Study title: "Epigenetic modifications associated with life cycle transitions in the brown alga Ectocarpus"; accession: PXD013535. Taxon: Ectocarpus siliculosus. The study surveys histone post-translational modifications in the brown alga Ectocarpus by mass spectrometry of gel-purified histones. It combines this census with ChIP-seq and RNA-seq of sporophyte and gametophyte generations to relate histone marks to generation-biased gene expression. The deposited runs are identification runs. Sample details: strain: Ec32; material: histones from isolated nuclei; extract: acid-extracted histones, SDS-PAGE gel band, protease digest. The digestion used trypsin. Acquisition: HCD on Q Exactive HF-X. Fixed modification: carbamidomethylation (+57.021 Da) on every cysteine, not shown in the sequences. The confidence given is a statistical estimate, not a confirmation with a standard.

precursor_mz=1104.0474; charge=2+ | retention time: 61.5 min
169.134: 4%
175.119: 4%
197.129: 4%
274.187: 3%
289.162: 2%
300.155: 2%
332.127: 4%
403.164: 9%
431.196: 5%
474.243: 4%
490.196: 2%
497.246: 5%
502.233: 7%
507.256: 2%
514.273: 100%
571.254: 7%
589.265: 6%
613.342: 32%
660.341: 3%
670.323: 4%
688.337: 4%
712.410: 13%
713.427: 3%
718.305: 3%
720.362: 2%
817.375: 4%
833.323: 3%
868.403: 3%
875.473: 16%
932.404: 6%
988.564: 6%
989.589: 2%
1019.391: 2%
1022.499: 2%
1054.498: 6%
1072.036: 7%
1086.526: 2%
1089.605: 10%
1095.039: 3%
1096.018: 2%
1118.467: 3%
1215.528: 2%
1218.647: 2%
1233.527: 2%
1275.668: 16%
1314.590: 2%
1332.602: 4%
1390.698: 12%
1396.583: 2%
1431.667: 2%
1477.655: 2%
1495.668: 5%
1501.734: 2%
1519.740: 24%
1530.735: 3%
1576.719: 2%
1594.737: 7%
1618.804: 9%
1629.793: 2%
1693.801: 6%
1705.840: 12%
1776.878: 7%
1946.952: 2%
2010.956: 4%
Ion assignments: 169.13 a2, 175.12 y1, 197.13 b2, 289.16 y2, 332.13 int PSM[Oxidation], 403.16 int PSM[Oxidation]A, 431.20 b4, 490.20 int PSM[Oxidation]AS, 497.25 y4-17, 502.23 b5, 514.27 y4, 571.25 b6-18, 589.27 b6, 613.34 y5, 660.34 a7, 670.32 b7-18, 688.34 b7, 712.41 y6, 817.38 b8, 868.40 b9-64, 875.47 y7, 932.40 b9, 988.56 y8, 1022.50 y19-64^2+, 1054.50 y19^2+, 1072.04 prec-64^2+, 1089.61 y9, 1095.04 prec-18^2+, 1118.47 b11, 1218.65 y10, 1275.67 y11, 1314.59 b13-18, 1332.60 b13, 1390.70 y12, 1431.67 b14-64, 1477.66 b14-18, 1495.67 b14, 1501.73 y13-18, 1519.74 y13, 1530.74 b15-64, 1576.72 b15-18, 1594.74 b15, 1618.80 y14, 1629.79 b16-64, 1693.80 b16, 1705.84 y15, 1776.88 y16, 1946.95 y18-64, 2010.96 y18
Suggested sequence: VPSM[Oxidation]ASVEDGETLYVVPQNR
Estimated probability: 85%
Alternative assignments: another sequence or form (confidence 15%)
Modified residues: oxidation on M4; Chemical formula: C94H151N25O34S; Theoretical neutral mass: 2206.0576 Da; Mass error: +10.3 ppm; Matched intensity: 92%; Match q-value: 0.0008; Source protein: Fe2OG dioxygenase domain-containing protein (Esi_0148_0058, D8LFE8); Protein's organism: Ectocarpus siliculosus; Neutral mass: 2206.080 Da